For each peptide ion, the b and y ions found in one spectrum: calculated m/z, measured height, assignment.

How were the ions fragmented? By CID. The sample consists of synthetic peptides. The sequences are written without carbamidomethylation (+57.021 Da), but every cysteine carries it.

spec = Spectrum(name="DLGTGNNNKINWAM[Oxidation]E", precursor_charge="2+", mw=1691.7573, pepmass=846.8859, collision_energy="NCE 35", ms2=[(286.14, 0.02, "b(3)"), (295.10, 0.36, "y(2)"), (366.13, 0.35, "y(3)"), (387.19, 0.11, "b(4)"), (444.21, 0.02, "b(5)"), (454.22, 0.01, "y(7)^2"), (457.72, 0.01, "b(9)^2"), (552.21, 0.35, "y(4)"), (558.25, 0.03, "b(6)"), (568.26, 0.06, "y(9)^2"), (571.28, 0.04, "b(11)^2"), (625.29, 0.02, "y(10)^2"), (653.80, 0.05, "y(11)^2"), (664.32, 0.03, "b(12)^2"), (666.26, 0.56, "y(5)"), (672.29, 0.05, "b(7)"), (699.84, 0.39, "b(13)^2"), (704.32, 0.15, "y(12)^2"), (732.83, 0.75, "y(13)^2"), (773.36, 1.00, "b(14)^2"), (779.34, 0.20, "y(6)"), (786.34, 0.12, "b(8)"), (789.37, 0.24, "y(14)^2"), (907.43, 0.12, "y(7)"), (914.43, 0.16, "b(9)"), (1021.48, 0.14, "y(8)"), (1027.52, 0.87, "b(10)"), (1135.52, 0.09, "y(9)"), (1141.56, 0.53, "b(11)"), (1249.56, 0.06, "y(10)"), (1306.58, 0.14, "y(11)"), (1327.64, 0.57, "b(12)"), (1398.68, 0.51, "b(13)"), (1464.65, 0.01, "y(13)")])

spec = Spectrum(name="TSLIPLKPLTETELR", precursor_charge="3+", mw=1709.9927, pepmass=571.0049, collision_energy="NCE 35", ms2=[(302.17, 0.06, "b(3)"), (415.26, 0.13, "b(4)"), (648.88, 1.00, "y(11)^2"), (705.42, 0.11, "y(12)^2"), (761.96, 0.12, "y(13)^2")])

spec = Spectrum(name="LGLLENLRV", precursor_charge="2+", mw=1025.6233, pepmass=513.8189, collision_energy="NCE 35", ms2=[(171.11, 0.05, "b(2)"), (274.19, 0.20, "y(2)"), (284.20, 0.45, "b(3)"), (315.68, 0.02, "y(5)^2"), (372.22, 0.04, "y(6)^2"), (387.27, 0.10, "y(3)"), (397.28, 0.32, "b(4)"), (428.77, 0.37, "y(7)^2"), (455.28, 0.70, "b(8)^2"), (457.28, 0.05, "y(8)^2"), (501.31, 0.37, "y(4)"), (526.32, 0.08, "b(5)"), (630.36, 1.00, "y(5)"), (640.37, 0.03, "b(6)"), (743.44, 0.66, "y(6)"), (753.45, 0.03, "b(7)"), (856.53, 0.12, "y(7)"), (909.55, 0.05, "b(8)"), (913.55, 0.11, "y(8)")])

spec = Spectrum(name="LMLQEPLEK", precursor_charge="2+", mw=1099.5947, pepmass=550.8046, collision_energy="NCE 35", ms2=[(245.13, 0.26, "b(2)"), (276.16, 0.01, "y(2)"), (358.22, 0.08, "b(3)"), (372.20, 0.01, "y(6)^2"), (428.74, 0.47, "y(7)^2"), (486.29, 0.31, "y(4)"), (494.26, 0.11, "y(8)^2"), (615.33, 0.37, "y(5)"), (743.39, 0.39, "y(6)"), (825.45, 0.03, "b(7)"), (856.48, 1.00, "y(7)"), (954.50, 0.08, "b(8)"), (987.52, 0.05, "y(8)")])

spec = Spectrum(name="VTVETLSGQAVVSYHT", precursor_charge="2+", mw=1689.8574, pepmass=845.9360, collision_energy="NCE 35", ms2=[(257.12, 0.07, "y(2)"), (420.19, 0.08, "y(3)"), (429.23, 0.05, "b(4)"), (507.22, 1.00, "y(4)"), (524.76, 0.03, "y(10)^2"), (530.28, 0.04, "b(5)"), (581.30, 0.06, "y(11)^2"), (606.29, 0.76, "y(5)"), (631.82, 0.03, "y(12)^2"), (643.37, 0.16, "b(6)"), (696.34, 0.06, "y(13)^2"), (705.36, 0.31, "y(6)"), (730.40, 0.13, "b(7)"), (745.88, 0.13, "y(14)^2"), (776.39, 0.36, "y(7)"), (786.41, 0.34, "b(15)^2"), (787.42, 0.26, "b(8)"), (796.40, 0.05, "y(15)^2"), (904.45, 0.16, "y(8)"), (915.48, 0.14, "b(9)"), (961.47, 0.73, "y(9)"), (986.52, 0.25, "b(10)"), (1048.51, 0.92, "y(10)"), (1085.58, 0.45, "b(11)"), (1161.59, 0.17, "y(11)"), (1184.65, 0.72, "b(12)"), (1262.64, 0.19, "y(12)"), (1271.68, 0.07, "b(13)"), (1391.68, 0.05, "y(13)"), (1434.75, 0.03, "b(14)")])

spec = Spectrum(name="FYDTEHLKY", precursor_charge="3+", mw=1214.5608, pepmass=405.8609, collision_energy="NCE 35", ms2=[(182.08, 0.06, "y(1)"), (280.66, 0.03, "y(4)^2"), (310.18, 0.02, "y(2)"), (311.14, 0.10, "b(2)"), (395.71, 0.08, "y(6)^2"), (397.16, 0.07, "b(6)^2"), (423.26, 0.02, "y(3)"), (426.17, 0.02, "b(3)"), (453.70, 1.00, "b(7)^2"), (517.75, 0.04, "b(8)^2"), (527.21, 0.08, "b(4)"), (534.75, 0.40, "y(8)^2"), (560.32, 0.02, "y(4)"), (790.41, 0.01, "y(6)")])

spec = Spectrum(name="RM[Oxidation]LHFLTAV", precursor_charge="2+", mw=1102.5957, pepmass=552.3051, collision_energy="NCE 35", ms2=[(189.12, 0.03, "y(2)"), (277.65, 0.05, "b(4)^2"), (290.17, 0.10, "y(3)"), (344.19, 0.03, "y(6)^2"), (351.18, 0.36, "b(5)^2"), (403.26, 0.05, "y(4)"), (407.72, 0.41, "b(6)^2"), (417.23, 0.17, "b(3)"), (458.25, 0.74, "b(7)^2"), (493.77, 1.00, "b(8)^2"), (554.29, 0.03, "b(4)"), (687.38, 0.03, "y(6)"), (701.36, 0.21, "b(5)"), (814.44, 0.38, "b(6)"), (915.49, 0.03, "b(7)")])

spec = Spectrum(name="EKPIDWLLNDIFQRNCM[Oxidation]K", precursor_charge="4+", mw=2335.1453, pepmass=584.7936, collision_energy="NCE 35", ms2=[(284.61, 0.01, "y(4)^2"), (362.67, 0.02, "y(5)^2"), (371.52, 0.01, "y(8)^3"), (385.20, 0.01, "b(6)^2"), (409.86, 0.02, "y(9)^3"), (426.69, 0.01, "y(6)^2"), (441.74, 0.08, "b(7)^2"), (447.87, 0.05, "y(10)^3"), (454.18, 0.01, "y(3)"), (485.57, 0.23, "y(11)^3"), (498.28, 0.09, "b(8)^2"), (500.23, 0.08, "y(7)^2"), (523.26, 0.12, "y(12)^3"), (555.30, 0.02, "b(9)^2"), (556.77, 0.12, "y(8)^2"), (568.22, 0.04, "y(4)"), (612.82, 0.01, "b(10)^2"), (614.28, 0.12, "y(9)^2"), (623.63, 0.02, "y(14)^3"), (661.33, 0.01, "y(15)^3"), (669.36, 0.01, "b(11)^2"), (671.31, 0.79, "y(10)^2"), (693.68, 0.05, "y(16)^3"), (727.85, 1.00, "y(11)^2"), (736.37, 0.01, "y(17)^3"), (769.39, 0.05, "b(6)"), (784.39, 0.12, "y(12)^2"), (877.43, 0.03, "y(13)^2"), (882.47, 0.04, "b(7)")])